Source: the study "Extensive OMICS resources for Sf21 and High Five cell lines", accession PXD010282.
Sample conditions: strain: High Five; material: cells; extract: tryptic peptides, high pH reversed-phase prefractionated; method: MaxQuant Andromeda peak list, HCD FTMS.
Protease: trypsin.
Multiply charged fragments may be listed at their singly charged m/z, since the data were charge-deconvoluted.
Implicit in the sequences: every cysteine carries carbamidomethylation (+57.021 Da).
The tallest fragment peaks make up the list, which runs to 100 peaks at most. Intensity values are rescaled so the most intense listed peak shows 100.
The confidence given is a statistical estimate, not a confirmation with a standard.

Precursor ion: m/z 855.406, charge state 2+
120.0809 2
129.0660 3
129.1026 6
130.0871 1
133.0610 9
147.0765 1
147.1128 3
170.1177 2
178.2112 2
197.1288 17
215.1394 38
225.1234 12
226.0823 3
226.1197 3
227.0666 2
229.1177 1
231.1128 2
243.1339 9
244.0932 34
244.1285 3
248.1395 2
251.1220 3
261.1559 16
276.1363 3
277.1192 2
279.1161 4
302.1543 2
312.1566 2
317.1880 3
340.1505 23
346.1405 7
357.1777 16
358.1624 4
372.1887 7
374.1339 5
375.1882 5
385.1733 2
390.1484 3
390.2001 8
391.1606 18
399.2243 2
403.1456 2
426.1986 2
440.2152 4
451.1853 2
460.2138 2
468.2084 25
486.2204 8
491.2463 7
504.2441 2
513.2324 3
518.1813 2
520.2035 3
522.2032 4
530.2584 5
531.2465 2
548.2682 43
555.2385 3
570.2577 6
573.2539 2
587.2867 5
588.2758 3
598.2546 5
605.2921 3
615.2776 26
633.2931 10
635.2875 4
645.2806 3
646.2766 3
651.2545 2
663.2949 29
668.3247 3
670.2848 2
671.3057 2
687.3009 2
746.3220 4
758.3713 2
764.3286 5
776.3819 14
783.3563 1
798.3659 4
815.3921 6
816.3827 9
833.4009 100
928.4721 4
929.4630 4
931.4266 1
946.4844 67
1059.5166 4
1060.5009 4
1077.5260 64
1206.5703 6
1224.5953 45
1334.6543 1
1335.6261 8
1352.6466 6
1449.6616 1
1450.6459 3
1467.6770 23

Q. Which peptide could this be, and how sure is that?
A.
  EIDQFMLGLDGTENK (confidence 99%)

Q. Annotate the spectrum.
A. 120.0809 -> imm. F | 129.1026 -> y1-H2O+ | 130.0871 -> y1-NH3+ | 147.1128 -> y1+ | 215.1394 -> a2+ | 225.1234 -> b2-H2O+ | 229.1177 -> internal-ID | 243.1339 -> b2+ | 244.0932 -> internal-DQ | 244.1285 -> y2-NH3+ | 248.1395 -> internal-QF-CO | 251.1220 -> internal-FM-CO | 261.1559 -> y2+ | 276.1363 -> internal-QF | 279.1161 -> internal-FM | 302.1543 -> internal-MLG | 340.1505 -> b3-H2O+ | 357.1777 -> internal-IDQ | 358.1624 -> b3+ | 372.1887 -> y3-H2O+ | 390.2001 -> y3+ | 391.1606 -> internal-DQF | 399.2243 -> internal-LGLD | 403.1456 -> internal-DGTE | 468.2084 -> b4-H2O+ | 486.2204 -> b4+ | 491.2463 -> y4+ | 504.2441 -> internal-IDQF | 522.2032 -> internal-DQFM | 530.2584 -> y5-H2O+ | 531.2465 -> y5-NH3+ | 548.2682 -> y5+ | 605.2921 -> a5+ | 615.2776 -> b5-H2O+ | 633.2931 -> b5+ | 645.2806 -> y6-H2O+ | 663.2949 -> y6+ | 746.3220 -> b6-H2O+ | 758.3713 -> y7-H2O+ | 764.3286 -> b6+ | 776.3819 -> y7+ | 815.3921 -> y8-H2O+ | 833.4009 -> y8+ | 928.4721 -> y9-H2O+ | 929.4630 -> y9-NH3+ | 946.4844 -> y9+ | 1059.5166 -> y10-H2O+ | 1060.5009 -> y10-NH3+ | 1077.5260 -> y10+ | 1224.5953 -> y11+ | 1334.6543 -> y12-H2O+ | 1335.6261 -> y12-NH3+ | 1352.6466 -> y12+ | 1449.6616 -> b13+ | 1450.6459 -> y13-NH3+ | 1467.6770 -> y13+

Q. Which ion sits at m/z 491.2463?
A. The ion y4+ accounts for m/z 491.2463: the last 4 residues (TENK), charge 1+.